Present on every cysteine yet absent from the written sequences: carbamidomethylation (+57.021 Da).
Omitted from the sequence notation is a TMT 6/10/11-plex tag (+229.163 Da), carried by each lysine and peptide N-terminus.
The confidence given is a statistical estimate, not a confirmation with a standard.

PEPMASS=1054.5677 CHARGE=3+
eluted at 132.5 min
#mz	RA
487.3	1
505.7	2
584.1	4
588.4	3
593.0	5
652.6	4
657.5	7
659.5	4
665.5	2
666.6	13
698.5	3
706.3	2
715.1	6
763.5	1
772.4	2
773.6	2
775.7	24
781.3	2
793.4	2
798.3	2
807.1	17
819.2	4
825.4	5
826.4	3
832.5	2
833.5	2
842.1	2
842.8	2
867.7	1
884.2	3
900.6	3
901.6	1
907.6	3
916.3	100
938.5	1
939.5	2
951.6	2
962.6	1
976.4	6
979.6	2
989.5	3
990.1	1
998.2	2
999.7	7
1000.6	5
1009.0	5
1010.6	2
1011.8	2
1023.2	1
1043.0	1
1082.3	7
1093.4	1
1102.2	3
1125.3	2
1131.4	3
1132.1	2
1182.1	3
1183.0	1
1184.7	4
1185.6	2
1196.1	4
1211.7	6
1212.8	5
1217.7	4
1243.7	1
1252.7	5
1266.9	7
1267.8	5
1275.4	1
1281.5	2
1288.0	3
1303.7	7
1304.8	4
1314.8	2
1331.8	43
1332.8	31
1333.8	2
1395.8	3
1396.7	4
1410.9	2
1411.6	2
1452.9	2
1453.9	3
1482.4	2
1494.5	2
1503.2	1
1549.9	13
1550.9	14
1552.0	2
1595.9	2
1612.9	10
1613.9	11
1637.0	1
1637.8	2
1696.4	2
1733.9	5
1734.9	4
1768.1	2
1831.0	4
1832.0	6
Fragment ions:
588.4 y5
659.5 y6 +A
900.6 y8 +QL
999.7 y9 +V
1211.7 y11 +PD
1395.8 y13 +PS
698.5 y13 2+
1452.9 y14 +G
1549.9 y15 +P
775.7 y15 2+
819.2 y16 2+ +S
1733.9 y17 +P
1831.0 y18 +P
916.3 y18 2+
989.5 y19 2+ +F
1184.7 b9
593.0 b9 2+
1331.8 b10 +F
666.6 b10 2+
715.1 b11 2+ +P
1612.9 b13 +PS
807.1 b13 2+
884.2 b15 2+ +PG
1082.3 b19 2+
1288.0 b23 2+
1494.5 b27 2+
1303.7 a10
901.6 y8 isotope
1000.6 y9 isotope
1185.6 b9 isotope
1212.8 y11 isotope
1332.8 b10 isotope
1550.9 y15 isotope
1613.9 b13 isotope
1734.9 y17 isotope
Shortlist:
1. LRPQSAQSSFPPSPGPSPDVQLATLAQR, 0.99
Modifications: only the fixed ones
Molecular formula: C136[13C]4H226N39[15N]O43
Monoisotopic mass: 3160.6832 Da
Precursor mass error: -0.6 ppm
Explained intensity: 70%
Bonds covered: 13 of 27
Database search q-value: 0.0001
Protein: Lipid droplet-regulating VLDL assembly factor AUP1 (AUP1, Q9Y679)
Species: Homo sapiens
Order taken from the database: L1-S9, P16-S17, P18-D19, Q21-L22, T24-Q27

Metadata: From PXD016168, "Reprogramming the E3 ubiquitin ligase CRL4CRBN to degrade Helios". Source organism: Homo sapiens. Recorded for this sample: run type: fraction series; strain: Jurkat; material: cells; health: T-cell acute lymphoblastic leukemia cell line; time: 4 hours; tmt channels: vehicle (DMSO) x3, ALV1 1 µM, ALV2 1 µM; fraction: 10. The proteins had been digested by trypsin. Measured on Orbitrap Fusion Lumos (CID). Fragment m/z values are accurate only to about 0.5.